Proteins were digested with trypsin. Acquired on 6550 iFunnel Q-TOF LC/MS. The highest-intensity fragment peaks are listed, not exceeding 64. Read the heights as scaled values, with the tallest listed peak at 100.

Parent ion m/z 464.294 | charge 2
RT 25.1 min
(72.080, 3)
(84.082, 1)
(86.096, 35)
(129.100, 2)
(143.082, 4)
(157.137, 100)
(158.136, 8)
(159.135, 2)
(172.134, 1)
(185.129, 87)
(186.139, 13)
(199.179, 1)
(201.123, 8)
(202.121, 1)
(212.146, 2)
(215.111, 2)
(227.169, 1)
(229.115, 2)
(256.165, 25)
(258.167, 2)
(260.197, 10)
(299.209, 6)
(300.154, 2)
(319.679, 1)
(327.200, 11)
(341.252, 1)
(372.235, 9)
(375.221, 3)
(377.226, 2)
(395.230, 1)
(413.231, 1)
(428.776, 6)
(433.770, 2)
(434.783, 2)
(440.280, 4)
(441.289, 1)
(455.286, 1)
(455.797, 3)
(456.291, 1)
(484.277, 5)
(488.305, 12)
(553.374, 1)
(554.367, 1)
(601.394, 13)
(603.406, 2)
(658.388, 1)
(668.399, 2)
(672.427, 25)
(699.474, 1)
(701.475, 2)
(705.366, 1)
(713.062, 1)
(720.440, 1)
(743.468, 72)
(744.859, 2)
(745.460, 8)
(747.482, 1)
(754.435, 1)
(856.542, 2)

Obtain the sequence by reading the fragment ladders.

Given a precursor m/z of 464.294 and a charge of 2+, the neutral mass equals 926.573 Da.

The y series goes from the C-terminus, and its starting value is water plus a proton (19.018):
y2 260.197: +241.179 = possibly K + L/I (order not shown)
y3 375.221: +115.024 = D
y4 488.305: +113.084 = L/I
y5 601.394: +113.089 = L/I
y6 672.427: +71.033 = A
y7 743.468: +71.041 = A
y8 856.542: +113.074 = L/I
MH+ exceeds the last y ion by 71.04, corresponding to A

b series from the N-terminal end, starting value H+ (1.007):
b2 185.129: +184.122 = possibly A + L/I (order not shown)
b3 256.165: +71.036 = A
b4 327.200: +71.035 = A
b5 440.280: +113.080 = L/I
b6 553.374: +113.094 = L/I
b7 668.399: +115.025 = D
Beyond the last b ion, up to the whole peptide (MH+, less water): 241.17 = possibly K + L/I (order not shown)

The steps fix ALAALLD[gap 241.179], where a mass stands for residues that they leave open. Any L could be I.

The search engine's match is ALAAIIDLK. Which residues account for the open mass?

Gap 241.179 -> LK (241.179)
The whole peptide comes to 926.580 Da, against 926.573 measured.

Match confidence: high, 99%
Fragment assignments: y2 at 260.197; y3 at 375.221; y4 at 488.305; y5 at 601.394; y6 at 672.427; y7 at 743.468; y7^2+ at 372.235; y8 at 856.542; y8^2+ at 428.776; b2 at 185.129; b3 at 256.165; b4 at 327.200; b5 at 440.280; b6 at 553.374; b7 at 668.399; y1-18 at 129.100; a2 at 157.137; a4 at 299.209; p-18^2+ at 455.286; internal-AA at 143.082; Imm-L/I at 86.096